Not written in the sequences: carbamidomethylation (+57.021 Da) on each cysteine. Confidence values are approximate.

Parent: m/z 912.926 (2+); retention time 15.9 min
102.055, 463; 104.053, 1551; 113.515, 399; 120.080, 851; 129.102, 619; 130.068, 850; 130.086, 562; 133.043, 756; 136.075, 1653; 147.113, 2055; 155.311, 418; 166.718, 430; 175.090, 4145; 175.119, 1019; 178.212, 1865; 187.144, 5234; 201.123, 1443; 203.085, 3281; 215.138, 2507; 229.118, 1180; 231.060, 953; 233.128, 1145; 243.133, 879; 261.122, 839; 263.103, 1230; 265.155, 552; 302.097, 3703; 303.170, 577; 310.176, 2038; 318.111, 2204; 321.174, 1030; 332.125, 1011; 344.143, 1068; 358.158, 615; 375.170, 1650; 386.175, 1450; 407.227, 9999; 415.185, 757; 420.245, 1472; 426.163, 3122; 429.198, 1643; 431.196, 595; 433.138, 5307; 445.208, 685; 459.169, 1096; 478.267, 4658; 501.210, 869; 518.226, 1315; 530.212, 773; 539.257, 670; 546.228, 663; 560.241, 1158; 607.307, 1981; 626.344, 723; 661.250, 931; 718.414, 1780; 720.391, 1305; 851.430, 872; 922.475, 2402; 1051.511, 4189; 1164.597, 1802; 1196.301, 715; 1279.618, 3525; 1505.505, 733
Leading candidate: MADDIDIEAMLEAPYK
Match confidence: 99%
Chemical formula: C79H125N17O28S2; Theoretical neutral mass: 1823.8321 Da; Share of listed intensity explained: 71%; Measured neutral mass: 1823.837 Da; Residues whose order the peaks leave open: M1-A2
Ions assigned: 407.23 (y3), 433.14 (b4), 478.27 (y4), 1051.51 (y9), 175.09 (a2), 302.10 (ADD internal), 1279.62 (y11), 203.09 (b2), 215.14 (IE-CO internal), 922.48 (y8), 318.11 (b3), 147.11 (y1), 310.18 (y2), 607.31 (y5), 1164.60 (y10), 136.08 (imm Y), 429.20 (DIEA internal), 104.05 (imm M), 201.12 (DI-CO internal), 518.23 (a5), 720.39 (y6), 229.12 (DI internal), 233.13 (PY-CO internal), 459.17 (DDID internal), 344.14 (DDI internal), 332.13 (EAM internal), 231.06 (DD internal), 661.25 (b6), 243.13 (IE internal), 851.43 (y7), 261.12 (PY internal), 415.19 (ADDI internal), 445.21 (IEAM internal), 546.23 (b5), 129.10 (y1-H2O), 358.16 (DIE internal), 130.09 (y1-NH3), 102.06 (imm E)

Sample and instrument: Protease used: trypsin. The mass spectrometer used for acquisition was Orbitrap Fusion Lumos.